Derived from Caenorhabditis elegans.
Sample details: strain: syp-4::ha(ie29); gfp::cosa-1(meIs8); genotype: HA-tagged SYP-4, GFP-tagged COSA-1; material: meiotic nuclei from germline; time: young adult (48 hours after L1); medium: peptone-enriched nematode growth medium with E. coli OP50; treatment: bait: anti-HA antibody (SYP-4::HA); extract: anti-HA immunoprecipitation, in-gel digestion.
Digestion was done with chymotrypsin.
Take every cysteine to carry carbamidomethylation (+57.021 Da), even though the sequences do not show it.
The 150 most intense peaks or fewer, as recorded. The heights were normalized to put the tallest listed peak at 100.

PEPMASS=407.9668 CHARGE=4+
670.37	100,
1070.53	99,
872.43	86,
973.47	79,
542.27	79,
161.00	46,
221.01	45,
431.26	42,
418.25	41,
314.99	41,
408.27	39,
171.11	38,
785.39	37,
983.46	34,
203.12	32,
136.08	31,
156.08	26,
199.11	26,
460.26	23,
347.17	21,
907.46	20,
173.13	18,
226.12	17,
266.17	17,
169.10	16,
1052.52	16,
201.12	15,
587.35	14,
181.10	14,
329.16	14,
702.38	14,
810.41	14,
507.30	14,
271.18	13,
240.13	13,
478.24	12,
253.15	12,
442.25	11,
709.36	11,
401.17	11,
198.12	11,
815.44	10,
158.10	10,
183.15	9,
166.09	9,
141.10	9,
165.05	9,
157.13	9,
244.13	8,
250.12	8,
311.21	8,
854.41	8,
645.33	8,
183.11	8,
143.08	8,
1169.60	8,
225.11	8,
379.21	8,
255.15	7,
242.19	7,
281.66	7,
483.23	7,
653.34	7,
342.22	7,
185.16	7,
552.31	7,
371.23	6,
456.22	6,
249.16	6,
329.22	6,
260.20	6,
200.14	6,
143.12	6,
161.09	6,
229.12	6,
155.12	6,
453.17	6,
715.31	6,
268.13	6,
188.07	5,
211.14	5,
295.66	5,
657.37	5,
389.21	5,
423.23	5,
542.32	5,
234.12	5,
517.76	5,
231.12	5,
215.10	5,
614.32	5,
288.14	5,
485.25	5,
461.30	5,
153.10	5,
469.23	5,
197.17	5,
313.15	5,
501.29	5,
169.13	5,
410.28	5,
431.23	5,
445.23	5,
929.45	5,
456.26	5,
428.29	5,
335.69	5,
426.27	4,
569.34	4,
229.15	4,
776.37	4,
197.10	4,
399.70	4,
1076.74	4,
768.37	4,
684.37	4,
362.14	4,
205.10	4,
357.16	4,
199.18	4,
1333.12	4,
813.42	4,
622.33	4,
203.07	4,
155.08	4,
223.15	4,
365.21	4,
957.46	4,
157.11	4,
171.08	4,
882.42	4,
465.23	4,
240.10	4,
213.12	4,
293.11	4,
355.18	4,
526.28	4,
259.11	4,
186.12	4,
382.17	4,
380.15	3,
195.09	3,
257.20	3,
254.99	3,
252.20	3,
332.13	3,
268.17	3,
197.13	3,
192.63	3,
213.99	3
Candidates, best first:
  ISKMVPTSDKGRFY (99%)
Chemical formula: C73H117N19O21S
Theoretical neutral mass: 1627.8392 Da
Mass error: -0.7 ppm
Share of listed intensity explained: 46%
Cleavages seen: 10 of 13
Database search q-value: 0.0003
Protein match: Elongation factor 2 (eef-2, P29691)
Taxon: Caenorhabditis elegans
Residues whose order the peaks leave open: I1-S2, R12-Y14
Explained peaks: [(136.08, "imm Y"), (169.13, "int VP-CO"), (171.11, "int PT-CO"), (173.13, "a2"), (181.10, "int PT-H2O"), (183.11, "b2-H2O"), (186.12, "int KG"), (197.13, "int VP"), (199.11, "int PT"), (201.12, "b2"), (203.07, "int SD"), (203.12, "int MV-CO"), (231.12, "int MV"), (244.13, "int DK"), (311.21, "b3-H2O"), (329.16, "int SKM-H2O"), (329.22, "b3"), (335.69, "y5++"), (342.22, "int KGR"), (347.17, "int SKM"), (401.17, "int PTSD"), (442.25, "b4-H2O"), (460.26, "b4"), (478.24, "y8-H2O++"), (485.25, "y3"), (542.27, "y4"), (653.34, "y5-NH3"), (670.37, "y5"), (768.37, "y6-NH3"), (785.39, "y6"), (854.41, "y7-H2O"), (872.43, "y7"), (973.47, "y8"), (1052.52, "y9-H2O"), (1070.53, "y9"), (1169.60, "y10")]